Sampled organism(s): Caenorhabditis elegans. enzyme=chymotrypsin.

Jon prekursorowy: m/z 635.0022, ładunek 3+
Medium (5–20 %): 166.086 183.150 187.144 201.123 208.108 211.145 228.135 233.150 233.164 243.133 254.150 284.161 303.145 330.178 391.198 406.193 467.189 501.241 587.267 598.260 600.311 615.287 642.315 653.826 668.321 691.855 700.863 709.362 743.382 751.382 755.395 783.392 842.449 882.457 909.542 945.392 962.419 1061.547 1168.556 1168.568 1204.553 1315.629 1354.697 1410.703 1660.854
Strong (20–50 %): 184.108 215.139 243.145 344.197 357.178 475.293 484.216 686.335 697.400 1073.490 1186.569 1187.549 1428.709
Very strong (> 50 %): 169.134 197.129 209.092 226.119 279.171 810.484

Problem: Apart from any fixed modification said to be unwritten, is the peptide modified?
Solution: No modification to report.

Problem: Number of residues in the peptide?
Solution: Peptide length = 17 residues.

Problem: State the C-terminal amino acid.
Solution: Leucine or isoleucine (L/I).

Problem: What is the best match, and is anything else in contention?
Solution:
1. NKSGNNKVDDDKLPVFL (very high)

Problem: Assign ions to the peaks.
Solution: b2-17 at 226.119, b2 at 243.145, y2 at 279.171, b3 at 330.178, int. PVF at 344.197, y4 at 475.293, b5-17 at 484.216, b5 at 501.241, b6-17 at 598.260, b6 at 615.287, b7 at 743.382, b8 at 842.449, y9 at 1061.547, b12 at 1315.629, b13-18 at 1410.703, b13 at 1428.709, y15 at 1660.854